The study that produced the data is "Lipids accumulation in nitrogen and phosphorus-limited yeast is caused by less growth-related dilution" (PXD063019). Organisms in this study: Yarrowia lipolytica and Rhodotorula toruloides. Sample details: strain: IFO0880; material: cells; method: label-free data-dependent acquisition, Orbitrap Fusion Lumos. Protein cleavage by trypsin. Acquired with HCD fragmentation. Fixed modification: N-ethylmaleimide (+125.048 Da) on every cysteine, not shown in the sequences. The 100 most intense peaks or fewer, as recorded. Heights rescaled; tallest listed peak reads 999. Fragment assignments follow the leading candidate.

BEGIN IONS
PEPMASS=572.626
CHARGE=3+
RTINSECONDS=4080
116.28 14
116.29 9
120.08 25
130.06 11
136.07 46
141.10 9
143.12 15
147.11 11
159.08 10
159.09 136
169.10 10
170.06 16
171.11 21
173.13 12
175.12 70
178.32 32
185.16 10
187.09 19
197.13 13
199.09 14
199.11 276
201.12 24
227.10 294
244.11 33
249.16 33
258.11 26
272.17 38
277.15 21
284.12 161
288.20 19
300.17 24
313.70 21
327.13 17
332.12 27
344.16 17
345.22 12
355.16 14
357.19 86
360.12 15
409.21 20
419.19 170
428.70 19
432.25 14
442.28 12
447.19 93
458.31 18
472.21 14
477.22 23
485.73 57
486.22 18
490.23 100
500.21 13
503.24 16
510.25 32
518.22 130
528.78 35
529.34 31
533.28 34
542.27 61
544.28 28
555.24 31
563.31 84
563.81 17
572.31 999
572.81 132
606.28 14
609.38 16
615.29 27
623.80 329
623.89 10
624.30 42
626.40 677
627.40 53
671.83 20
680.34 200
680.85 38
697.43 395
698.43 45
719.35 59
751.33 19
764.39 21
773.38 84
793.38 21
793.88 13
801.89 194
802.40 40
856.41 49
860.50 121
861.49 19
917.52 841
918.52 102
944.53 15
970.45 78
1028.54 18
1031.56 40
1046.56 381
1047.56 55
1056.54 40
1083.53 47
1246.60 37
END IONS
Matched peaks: imm Y at 136.07, a2 at 143.12, imm W at 159.09, b2 at 171.11, y1 at 175.12, b3 at 357.19, y8-NH3++ at 477.22, y8++ at 485.73, y4 at 533.28, y9++ at 542.27, y10-NH3++ at 615.29, y10++ at 623.80, y10++ 13C at 624.30, y11-NH3++ at 671.83, y11++ at 680.34, y11++ 13C at 680.85, y6 at 719.35, y12++ at 773.38, y13-NH3++ at 793.38, y13-NH3++ 13C at 793.88, y13++ at 801.89, y13++ 13C at 802.40, y7 at 856.41, y8 at 970.45, y9 at 1083.53, y10 at 1246.60
Suggested sequence: LGWIYINHGEWATR
Match probability: 0.99
Mods: none; Cleavages seen: 10 of 13; Observed mass: 1714.856 Da; Residues whose order the peaks leave open: G9-E10, W11-T13